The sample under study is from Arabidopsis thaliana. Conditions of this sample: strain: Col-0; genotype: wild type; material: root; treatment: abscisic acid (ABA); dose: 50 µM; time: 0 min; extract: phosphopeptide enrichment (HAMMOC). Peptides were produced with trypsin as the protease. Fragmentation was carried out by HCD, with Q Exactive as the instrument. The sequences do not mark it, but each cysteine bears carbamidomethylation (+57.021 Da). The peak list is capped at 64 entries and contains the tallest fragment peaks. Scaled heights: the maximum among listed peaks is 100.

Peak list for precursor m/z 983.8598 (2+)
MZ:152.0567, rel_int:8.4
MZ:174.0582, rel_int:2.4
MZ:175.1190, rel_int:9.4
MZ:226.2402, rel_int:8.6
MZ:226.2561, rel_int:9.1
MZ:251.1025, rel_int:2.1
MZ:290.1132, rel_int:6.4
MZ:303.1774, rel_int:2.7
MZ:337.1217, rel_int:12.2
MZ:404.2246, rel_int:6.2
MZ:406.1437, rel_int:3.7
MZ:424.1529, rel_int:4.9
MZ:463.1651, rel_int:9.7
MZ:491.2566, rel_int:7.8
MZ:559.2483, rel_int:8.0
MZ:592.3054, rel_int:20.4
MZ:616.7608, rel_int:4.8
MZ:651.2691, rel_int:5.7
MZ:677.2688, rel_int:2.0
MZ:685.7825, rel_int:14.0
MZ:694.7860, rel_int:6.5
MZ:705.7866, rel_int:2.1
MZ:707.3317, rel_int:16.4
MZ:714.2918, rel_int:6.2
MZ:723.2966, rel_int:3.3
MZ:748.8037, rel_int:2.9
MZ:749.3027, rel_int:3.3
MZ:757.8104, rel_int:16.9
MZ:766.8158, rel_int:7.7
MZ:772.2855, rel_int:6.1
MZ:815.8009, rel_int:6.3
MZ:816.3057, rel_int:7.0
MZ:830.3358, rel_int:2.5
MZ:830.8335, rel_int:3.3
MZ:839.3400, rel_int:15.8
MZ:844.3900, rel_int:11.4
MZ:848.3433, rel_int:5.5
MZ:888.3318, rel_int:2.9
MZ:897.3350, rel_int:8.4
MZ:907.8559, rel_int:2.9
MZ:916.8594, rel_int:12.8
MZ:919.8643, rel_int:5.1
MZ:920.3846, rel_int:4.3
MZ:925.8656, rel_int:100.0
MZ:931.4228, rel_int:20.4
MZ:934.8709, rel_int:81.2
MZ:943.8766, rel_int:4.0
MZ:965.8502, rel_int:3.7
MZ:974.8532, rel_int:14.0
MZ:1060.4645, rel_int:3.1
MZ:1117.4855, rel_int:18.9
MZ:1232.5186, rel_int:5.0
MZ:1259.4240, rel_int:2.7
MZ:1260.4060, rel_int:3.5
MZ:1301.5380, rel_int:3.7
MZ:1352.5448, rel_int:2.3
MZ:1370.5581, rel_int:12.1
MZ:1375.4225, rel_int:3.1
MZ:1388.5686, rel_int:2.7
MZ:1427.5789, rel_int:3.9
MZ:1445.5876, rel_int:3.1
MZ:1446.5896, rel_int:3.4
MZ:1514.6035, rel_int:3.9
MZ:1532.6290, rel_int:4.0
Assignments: 175.1190 y1 +R, 303.1774 y2 +Q, 404.2246 y3 +T, 491.2566 y4 +S, 592.3054 y5 +T, 707.3317 y6 +D, 844.3900 y7 +H, 931.4228 y8 +S, 1060.4645 y9 +E, 1117.4855 y10 +G, 559.2483 y10++, 1232.5186 y11 +D, 616.7608 y11++, 772.2855 y14++ +GSS[+79.9663], 815.8009 y15++ +S, 897.3350 y16++ +Y, 174.0582 b1 +[+42.0106]-M, 337.1217 b2 +Y, 424.1529 b3 +S, 1375.4225 b12, 1301.5380 y12-H3PO4, 651.2691 y12-H3PO4++, 1388.5686 y13-H3PO4, 694.7860 y13-H3PO4++, 1445.5876 y14-H3PO4, 723.2966 y14-H3PO4++, 1532.6290 y15-H3PO4, 766.8158 y15-H3PO4++, 848.3433 y16-H3PO4++, 888.3318 y16-H2O++, 406.1437 b3-H2O, 463.1651 b4-H2O, 934.8709 precursor-H3PO4++, 974.8532 precursor-H2O++, 251.1025 int. YS, 816.3057 y15++ isotope, 1446.5896 y14-H3PO4 isotope
Proposed peptide: [+42.0106]-MYSGSS[+79.9663]DGESHDTSTQR (confidence 0.95)
PTMs: acetylation on the N-terminus and phosphorylation on S6 | Chemical formula: C73H112N23O37PS | Mass error: +0.1 ppm | Intensity explained: 57% | Bond coverage: 14 of 16 | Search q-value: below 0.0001 | Measured neutral mass: 1965.705 Da | Order not fixed by the main ion series: G4-S6